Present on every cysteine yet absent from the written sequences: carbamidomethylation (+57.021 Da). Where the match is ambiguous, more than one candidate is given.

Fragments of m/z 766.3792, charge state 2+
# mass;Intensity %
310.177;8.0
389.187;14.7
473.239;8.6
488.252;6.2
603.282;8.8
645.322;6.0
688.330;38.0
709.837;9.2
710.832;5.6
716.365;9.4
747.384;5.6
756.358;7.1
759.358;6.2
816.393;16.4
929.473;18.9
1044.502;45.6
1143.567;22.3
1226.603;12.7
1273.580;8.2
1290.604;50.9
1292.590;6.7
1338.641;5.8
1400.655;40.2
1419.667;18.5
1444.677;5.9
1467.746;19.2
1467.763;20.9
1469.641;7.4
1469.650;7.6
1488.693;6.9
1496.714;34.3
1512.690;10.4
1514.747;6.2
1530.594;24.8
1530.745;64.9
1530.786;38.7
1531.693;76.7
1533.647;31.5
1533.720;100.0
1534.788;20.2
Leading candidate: IQM(+15.99)VDLQSQYYK (99%)
Mods: oxidation on M3; Error: +3.3 ppm; Explained intensity: 37%; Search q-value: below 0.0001; Residues the ladder does not order: S8-Q9, Y11-K12
Interpreted peaks: y10 = 1290.604, y8 = 1044.502, y11-H2O = 1400.655, y5 = 688.330, y9 = 1143.567, y7 = 929.473, y6 = 816.393, b3 = 389.187, y10-CH4SO = 1226.603, b6 = 716.365, y11²⁺ = 709.837, b5 = 603.282, y3 = 473.239, y10-NH3 = 1273.580, y2 = 310.177, b4 = 488.252

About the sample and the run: The sample analysed here came from Chryseobacterium nematophagum. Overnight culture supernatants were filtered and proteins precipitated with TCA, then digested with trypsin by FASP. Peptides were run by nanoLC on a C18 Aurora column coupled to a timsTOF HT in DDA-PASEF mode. The sample: material: culture supernatant (secreted proteins); time: overnight culture; extract: TCA precipitation. Protease used: trypsin. For these measurements the instrument was timsTOF HT.